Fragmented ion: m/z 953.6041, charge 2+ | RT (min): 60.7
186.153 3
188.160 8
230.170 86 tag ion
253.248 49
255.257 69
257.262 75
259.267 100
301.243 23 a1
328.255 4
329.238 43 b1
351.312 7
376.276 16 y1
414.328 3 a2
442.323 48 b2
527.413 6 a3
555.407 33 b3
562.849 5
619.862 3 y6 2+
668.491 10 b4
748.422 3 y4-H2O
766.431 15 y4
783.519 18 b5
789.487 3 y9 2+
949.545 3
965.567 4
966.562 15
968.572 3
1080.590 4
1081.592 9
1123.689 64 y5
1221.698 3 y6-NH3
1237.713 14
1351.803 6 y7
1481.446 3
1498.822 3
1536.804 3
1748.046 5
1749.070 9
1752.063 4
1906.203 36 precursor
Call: (+229.16)-VLILN(+0.98)K(+229.16)FNEK(+229.16)
ID confidence: very high
Mods: a TMT 6/10/11-plex tag on the N-terminus, deamidation on N5, a TMT 6/10/11-plex tag on K6 and a TMT 6/10/11-plex tag on K10; Chemical formula: C81[13C]12H155N16[15N]3O22; Calculated mass: 1905.1908 Da; Precursor mass error: +1.5 ppm; Bonds covered: 7 of 9; Protein match: p54 protein (p54, O49927); Residues: 109-118; Order not fixed by the main ion series: F7-E9

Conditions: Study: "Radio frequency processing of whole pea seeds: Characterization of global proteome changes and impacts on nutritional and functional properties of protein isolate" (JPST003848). organism=Lathyrus oleraceus subsp. oleraceus. Sample details: material: seed protein isolate. Peptides were generated by digestion with trypsin. Acquisition was done on Q Exactive.